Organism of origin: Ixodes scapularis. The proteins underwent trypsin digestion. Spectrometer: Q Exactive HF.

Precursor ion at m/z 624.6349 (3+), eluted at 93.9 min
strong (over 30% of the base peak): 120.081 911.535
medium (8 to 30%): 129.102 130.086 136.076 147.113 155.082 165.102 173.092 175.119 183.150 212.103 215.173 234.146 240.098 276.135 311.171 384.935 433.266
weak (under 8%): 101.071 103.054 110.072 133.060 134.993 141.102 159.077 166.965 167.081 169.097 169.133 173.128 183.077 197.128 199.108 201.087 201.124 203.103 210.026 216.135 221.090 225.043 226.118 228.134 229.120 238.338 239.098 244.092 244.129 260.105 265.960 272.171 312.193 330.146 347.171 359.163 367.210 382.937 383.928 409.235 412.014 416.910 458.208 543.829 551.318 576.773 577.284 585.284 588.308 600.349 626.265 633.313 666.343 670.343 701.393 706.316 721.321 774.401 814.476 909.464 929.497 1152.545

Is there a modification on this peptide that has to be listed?
No, none to report.

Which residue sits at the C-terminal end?
K, lysine.

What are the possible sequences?
EAFQMIDQDKDGFISK [almost certain]

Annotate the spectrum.
120.08 = Imm-F | 129.10 = y1-18 | 234.15 = y2 | 147.11 = y1 | 173.09 = a2 | 130.09 = y1-17 | 183.08 = b2-18 | 201.09 = b2 | 101.07 = Imm-Q | 666.34 = y6 | 1152.55 = y10 | 909.46 = y8 | 330.15 = b3-18 | 576.77 = y10^2 | 216.14 = y2-18 | 633.31 = y11^2 | 551.32 = y5 | 347.17 = int(AFQ) | 458.21 = b4-18

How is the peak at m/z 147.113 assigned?
m/z 147.113 is assigned as y1, that is, the last residue (K), charge 1+.

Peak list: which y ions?
y1, y2, y5, y6, y8, y10 and y11.

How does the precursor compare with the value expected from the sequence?
The mass error is +3.1 ppm, as the calculated m/z is 624.6330.